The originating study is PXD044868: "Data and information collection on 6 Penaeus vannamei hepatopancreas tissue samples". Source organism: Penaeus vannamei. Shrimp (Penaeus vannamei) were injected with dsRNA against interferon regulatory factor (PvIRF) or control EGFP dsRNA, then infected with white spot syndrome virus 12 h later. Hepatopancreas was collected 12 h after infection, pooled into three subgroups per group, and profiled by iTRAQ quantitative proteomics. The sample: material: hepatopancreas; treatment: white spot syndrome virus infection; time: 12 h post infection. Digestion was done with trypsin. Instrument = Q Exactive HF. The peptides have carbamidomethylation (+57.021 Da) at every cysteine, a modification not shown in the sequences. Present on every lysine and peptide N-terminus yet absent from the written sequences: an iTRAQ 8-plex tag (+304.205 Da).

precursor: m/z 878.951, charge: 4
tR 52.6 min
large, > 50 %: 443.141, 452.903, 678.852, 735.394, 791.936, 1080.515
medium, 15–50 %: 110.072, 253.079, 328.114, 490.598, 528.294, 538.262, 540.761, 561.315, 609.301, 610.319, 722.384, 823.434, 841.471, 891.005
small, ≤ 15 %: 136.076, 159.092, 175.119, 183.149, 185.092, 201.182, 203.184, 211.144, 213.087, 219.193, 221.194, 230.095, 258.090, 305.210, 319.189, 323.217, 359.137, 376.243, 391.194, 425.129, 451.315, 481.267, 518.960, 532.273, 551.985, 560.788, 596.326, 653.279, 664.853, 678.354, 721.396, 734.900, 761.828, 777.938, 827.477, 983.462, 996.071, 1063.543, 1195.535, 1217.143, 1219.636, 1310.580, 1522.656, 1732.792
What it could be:
#1 RENFPDGVHIIVVPLPDDDPCTLAFSER, very strong
PTMs: only the fixed ones; Calculated mass: 3511.7713 Da; Bond coverage: 19 of 27; Measured neutral mass: 3511.775 Da
Fragment ions:
175.12: y1 +R
391.19: y3 +SE
538.26: y4 +F
609.30: y5 +A
722.38: y6 +L
823.43: y7 +T
983.46: y8 +C
1080.52: y9 +P
540.76: y9^2
1195.54: y10 +D
1310.58: y11 +D
1522.66: y13 +PD
761.83: y13^2
1732.79: y15 +PL
1063.54: b6
532.27: b6^2
560.79: b7^2 +G
1219.64: b8 +V
610.32: b8^2
678.85: b9^2 +H
452.90: b9^3
735.39: b10^2 +I
490.60: b10^3
791.94: b11^2 +I
528.29: b11^3
841.47: b12^2 +V
561.32: b12^3
891.01: b13^2 +V
996.07: b15^2 +PL
1217.14: b19^2
183.15: internal-PL-CO
185.09: internal-PD-CO
211.14: internal-PL
213.09: internal-PD
230.10: internal-PC-CO
258.09: internal-PC
328.11: internal-PDD
359.14: internal-PCT
443.14: internal-PDDD
653.28: internal-PLPDDD
110.07: immonium H